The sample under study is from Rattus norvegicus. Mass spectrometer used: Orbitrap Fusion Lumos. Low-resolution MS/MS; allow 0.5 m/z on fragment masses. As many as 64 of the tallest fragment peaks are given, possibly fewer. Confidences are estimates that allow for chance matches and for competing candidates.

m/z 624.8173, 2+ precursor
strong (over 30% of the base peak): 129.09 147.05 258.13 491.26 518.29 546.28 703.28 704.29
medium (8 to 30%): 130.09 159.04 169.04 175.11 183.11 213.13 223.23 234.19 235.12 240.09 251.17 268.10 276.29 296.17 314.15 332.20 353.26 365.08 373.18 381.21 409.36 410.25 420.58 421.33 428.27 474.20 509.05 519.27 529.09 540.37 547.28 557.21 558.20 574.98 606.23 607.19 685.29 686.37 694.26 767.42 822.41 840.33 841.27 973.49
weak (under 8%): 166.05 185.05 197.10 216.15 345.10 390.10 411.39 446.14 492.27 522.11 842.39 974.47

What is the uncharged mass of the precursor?
1247.620 Da; that is (m/z − 1.00728) times 2.

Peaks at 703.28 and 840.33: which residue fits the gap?
With a residue mass of 137.06, histidine (H) matches the gap of 137.05.

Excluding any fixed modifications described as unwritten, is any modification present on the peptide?
Yes. Modification entry: ammonia loss on the N-terminus.

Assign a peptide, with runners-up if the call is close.
[Ammonia-loss]-QAILHPDTNEK
Match confidence: secure

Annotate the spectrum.
y1 147.05 | y3 390.10 | y4 491.26 | y5 606.23 | y6 703.28 | y7 840.33 | b2 183.11 | b3 296.17 | b4 409.36 | b5 546.28 | b9 973.49 | y1-H2O 129.09 | y2-H2O 258.13 | y3-NH3 373.18 | y4-NH3 474.20 | y6-H2O 685.29 | b2-NH3 166.05 | a3 268.10 | a4 381.21 | a5 518.29 | y4 iso1 492.27 | b5 iso1 547.28 | y6 iso1 704.29 | y7 iso1 841.27 | b9 iso1 974.47

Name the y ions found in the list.
y1, y3, y4, y5, y6 and y7.

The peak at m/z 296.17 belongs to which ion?
That's b3 at m/z 296.17, in other words the first 3 residues (QAI), charge 1+.

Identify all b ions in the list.
b2, b3, b4, b5 and b9.

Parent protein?
Sideroflexin-5 (Sfxn5, Q8CFD0), residues 94 to 104.